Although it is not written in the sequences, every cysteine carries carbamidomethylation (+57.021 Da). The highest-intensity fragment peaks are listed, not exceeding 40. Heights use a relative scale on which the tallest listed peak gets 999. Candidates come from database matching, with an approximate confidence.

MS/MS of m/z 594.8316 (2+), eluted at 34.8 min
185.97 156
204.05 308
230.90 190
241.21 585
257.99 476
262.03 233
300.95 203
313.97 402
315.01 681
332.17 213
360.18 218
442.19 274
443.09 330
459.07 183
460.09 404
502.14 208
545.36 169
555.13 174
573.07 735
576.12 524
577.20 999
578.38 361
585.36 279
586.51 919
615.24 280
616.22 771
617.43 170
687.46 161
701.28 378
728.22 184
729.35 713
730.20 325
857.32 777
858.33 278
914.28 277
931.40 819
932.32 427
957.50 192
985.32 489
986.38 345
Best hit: TRPFNIQQGK
Certainty: firm, 99%
Mods: none
Molecular formula: C52H85N17O15
Mass error: +6.3 ppm
Share of listed intensity explained: 53%
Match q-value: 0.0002
Source protein: Antitoxin PrlF (prlF, P15373)
Order taken from the database: T1-R2, P3-F4, G9-K10
Assigned peaks: 185.97 is y(2)-H2O, 204.05 is y(2), 257.99 is b(2), 313.97 is y(3)-H2O, 332.17 is y(3), 442.19 is y(4)-H2O, 460.09 is y(4), 502.14 is b(4), 573.07 is y(5), 616.22 is b(5), 729.35 is b(6), 730.20 is b(6) isotope, 857.32 is b(7), 858.33 is b(7) isotope, 914.28 is y(8)-NH3, 931.40 is y(8), 932.32 is y(8) isotope, 985.32 is b(8), 986.38 is b(8) isotope

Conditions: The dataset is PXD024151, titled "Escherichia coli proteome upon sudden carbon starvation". Sample species: Escherichia coli. The study compares the proteome of Escherichia coli in exponential growth in LB with cells that were suddenly shifted to carbon-free M9 salts for 4 hours. Each condition has two biological replicates, analysed label-free. Sample details: material: cells. Proteolysis was carried out with trypsin. The instrument was LTQ Orbitrap Elite, and the fragmentation method was CID. Fragment m/z values are accurate only to about 0.5.